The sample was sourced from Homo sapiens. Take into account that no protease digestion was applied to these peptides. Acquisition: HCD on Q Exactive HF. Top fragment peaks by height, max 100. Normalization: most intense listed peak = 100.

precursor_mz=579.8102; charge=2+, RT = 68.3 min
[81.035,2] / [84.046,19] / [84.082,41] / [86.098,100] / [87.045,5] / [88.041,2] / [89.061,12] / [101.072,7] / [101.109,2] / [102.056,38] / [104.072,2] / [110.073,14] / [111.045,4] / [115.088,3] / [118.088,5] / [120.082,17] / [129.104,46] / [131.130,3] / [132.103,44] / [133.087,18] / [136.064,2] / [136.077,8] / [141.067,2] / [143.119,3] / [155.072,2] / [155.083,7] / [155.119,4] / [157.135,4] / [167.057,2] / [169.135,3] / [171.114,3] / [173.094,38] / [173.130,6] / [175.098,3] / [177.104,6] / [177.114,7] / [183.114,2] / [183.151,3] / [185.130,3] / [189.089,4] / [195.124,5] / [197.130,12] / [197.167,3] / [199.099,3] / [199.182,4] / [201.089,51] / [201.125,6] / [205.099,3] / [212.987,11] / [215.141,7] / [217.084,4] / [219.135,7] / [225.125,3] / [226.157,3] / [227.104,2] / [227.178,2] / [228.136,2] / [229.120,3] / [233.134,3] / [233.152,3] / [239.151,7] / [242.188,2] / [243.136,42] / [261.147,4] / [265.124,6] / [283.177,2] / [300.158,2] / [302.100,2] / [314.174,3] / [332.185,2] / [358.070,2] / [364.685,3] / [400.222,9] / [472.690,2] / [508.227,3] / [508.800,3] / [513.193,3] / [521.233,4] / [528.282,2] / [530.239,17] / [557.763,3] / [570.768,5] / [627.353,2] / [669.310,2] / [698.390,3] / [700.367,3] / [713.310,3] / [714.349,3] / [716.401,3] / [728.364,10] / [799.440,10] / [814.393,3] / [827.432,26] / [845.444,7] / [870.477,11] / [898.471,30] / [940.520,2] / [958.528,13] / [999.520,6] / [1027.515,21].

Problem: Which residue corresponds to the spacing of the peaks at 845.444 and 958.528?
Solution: A difference of 113.084 is observed; it matches leucine or isoleucine (L/I), residue mass 113.084.

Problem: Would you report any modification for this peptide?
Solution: Nope.

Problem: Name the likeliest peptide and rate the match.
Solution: AELEREVAEL (prob. 0.99)

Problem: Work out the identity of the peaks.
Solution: {"84.046": "imm. E-H2O", "86.098": "imm. L/I", "102.056": "imm. E", "132.103": "y1+", "143.119": "internal-VA-CO", "171.114": "internal-VA", "173.094": "a2+", "201.089": "b2+", "201.125": "internal-EV-CO", "229.120": "internal-EV", "243.136": "y2-H2O+", "261.147": "y2+", "300.158": "internal-EVA", "314.174": "b3+", "332.185": "y3+", "364.685": "b6++", "528.282": "internal-ELER", "698.390": "y6-H2O+", "700.367": "a6+", "716.401": "y6+", "728.364": "b6+", "799.440": "a7+", "827.432": "b7+", "845.444": "y7+", "870.477": "a8+", "898.471": "b8+", "940.520": "y8-H2O+", "958.528": "y8+", "999.520": "a9+", "1027.515": "b9+"}

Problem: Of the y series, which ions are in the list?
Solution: y1, y2, y3, y6, y7 and y8.

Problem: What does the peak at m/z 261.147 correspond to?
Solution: The ion observed at m/z 261.147 is y2+. It represents the last 2 residues (EL), charge 1+.